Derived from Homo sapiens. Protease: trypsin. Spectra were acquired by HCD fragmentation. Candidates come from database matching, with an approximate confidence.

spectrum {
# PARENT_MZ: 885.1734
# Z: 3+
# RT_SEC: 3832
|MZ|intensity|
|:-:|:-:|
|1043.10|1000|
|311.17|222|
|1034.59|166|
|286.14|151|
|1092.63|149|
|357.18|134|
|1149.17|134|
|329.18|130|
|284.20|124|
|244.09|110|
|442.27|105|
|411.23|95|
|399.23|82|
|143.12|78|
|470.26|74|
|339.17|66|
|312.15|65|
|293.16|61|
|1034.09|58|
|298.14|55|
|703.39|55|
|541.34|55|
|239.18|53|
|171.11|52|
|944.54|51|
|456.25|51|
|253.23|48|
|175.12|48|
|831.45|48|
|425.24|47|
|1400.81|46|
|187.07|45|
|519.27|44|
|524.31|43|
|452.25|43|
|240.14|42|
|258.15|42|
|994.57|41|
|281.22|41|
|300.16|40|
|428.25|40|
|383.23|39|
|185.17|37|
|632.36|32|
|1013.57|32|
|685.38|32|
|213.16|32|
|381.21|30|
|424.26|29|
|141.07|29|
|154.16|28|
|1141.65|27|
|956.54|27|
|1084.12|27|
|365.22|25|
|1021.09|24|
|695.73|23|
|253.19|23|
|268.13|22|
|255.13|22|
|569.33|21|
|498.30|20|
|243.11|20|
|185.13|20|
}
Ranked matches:
1. ADGILVPGGFGIRGTLGKLQAISWAR 0.99
Chemical formula: C121H197N35O32
Error: +4.5 ppm
Share of listed intensity explained: 75%
Bond coverage: 13 of 25
Protein match: CTP synthase 2 (CTPS2, Q9NRF8)
Residues: 364-389
Marked peaks: 1043.10 (y20^2), 311.17 (internal VPGG), 1034.59 (y20-NH3^2), 286.14 (internal DGI), 1092.63 (y21^2), 357.18 (b4), 1149.17 (y22^2), 329.18 (a4), 284.20 (internal GIL), 244.09 (b3), 442.27 (a5), 399.23 (internal DGIL), 143.12 (internal GI-CO), 470.26 (b5), 339.17 (b4-H2O), 1034.09 (y20-H2O^2), 703.39 (y6), 541.34 (a6), 171.11 (internal GI), 944.54 (y8), 175.12 (y1), 831.45 (y7), 1400.81 (y13), 187.07 (b2), 519.27 (y4), 452.25 (b5-H2O), 994.57 (y19^2), 185.17 (internal LV-CO), 632.36 (y5), 685.38 (y6-H2O), 213.16 (internal LV), 1084.12 (y21-NH3^2), 569.33 (b6), 185.13 (internal AI)